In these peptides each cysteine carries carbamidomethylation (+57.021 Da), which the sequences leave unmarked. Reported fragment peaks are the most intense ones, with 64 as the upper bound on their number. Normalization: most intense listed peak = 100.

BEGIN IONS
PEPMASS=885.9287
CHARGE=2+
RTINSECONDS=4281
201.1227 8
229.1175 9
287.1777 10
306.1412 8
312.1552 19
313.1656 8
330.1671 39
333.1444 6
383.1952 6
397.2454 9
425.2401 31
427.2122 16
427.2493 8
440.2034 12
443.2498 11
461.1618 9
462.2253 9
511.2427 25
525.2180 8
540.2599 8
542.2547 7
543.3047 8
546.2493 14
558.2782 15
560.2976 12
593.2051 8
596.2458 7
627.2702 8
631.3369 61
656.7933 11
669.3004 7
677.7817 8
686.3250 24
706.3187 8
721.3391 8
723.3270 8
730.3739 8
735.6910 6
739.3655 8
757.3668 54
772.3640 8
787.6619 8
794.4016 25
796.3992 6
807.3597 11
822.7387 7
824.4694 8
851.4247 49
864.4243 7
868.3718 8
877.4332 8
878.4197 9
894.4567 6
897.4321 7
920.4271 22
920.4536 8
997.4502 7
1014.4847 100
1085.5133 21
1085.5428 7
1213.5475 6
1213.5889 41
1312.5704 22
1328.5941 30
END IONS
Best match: DLTLDQAYGYAVENAK [high]
Elemental formula: C78H119N19O28 | Mass error: -2.5 ppm | Explained intensity: 63% | Backbone bonds with an ion: 10 of 15 | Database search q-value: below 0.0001 | Taxon: Bos taurus | Residues whose order the peaks leave open: D1-L2, V12-K16
Identified fragments: a2 at 201.1227 | b2 at 229.1175 | b3-H2O at 312.1552 | b3 at 330.1671 | b4-H2O at 425.2401 | b4 at 443.2498 | b5-H2O at 540.2599 | b5 at 558.2782 | y5 at 560.2976 | y6 at 631.3369 | b6-NH3 at 669.3004 | b6 at 686.3250 | y13(2+) at 721.3391 | b7-H2O at 739.3655 | b7 at 757.3668 | y7 at 794.4016 | y8 at 851.4247 | parent-NH3(2+) at 877.4332 | b8 at 920.4271 | y9-NH3 at 997.4502 | y9 at 1014.4847 | y10 at 1085.5133 | y11 at 1213.5889 | y12 at 1328.5941

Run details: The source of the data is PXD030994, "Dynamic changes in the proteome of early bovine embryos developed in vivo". Organism of origin: Bos taurus. The study follows proteome changes across preimplantation development of bovine embryos produced in vivo in superovulated, inseminated donor cows. Pools of embryos at successive stages (8-12 cell, morula, compact morula, blastocyst in these runs) were compared by label-free spectral counting, with pairwise comparisons between consecutive stages. Embryo pools lysed, reduced, alkylated and Trypsin/LysC digested with PreOmics iST kit; one embryo-equivalent (~300 ng) on Aurora C18 nanoLC column, 120 min gradient, timsTOF Pro DDA-PASEF; spectral counting quantification. Experimental condition: strain: Holstein (donor dams); material: pooled embryos; setting: developed in vivo; time: 8-12 cell stage. The digestion used trypsin. Instrument | timsTOF Pro.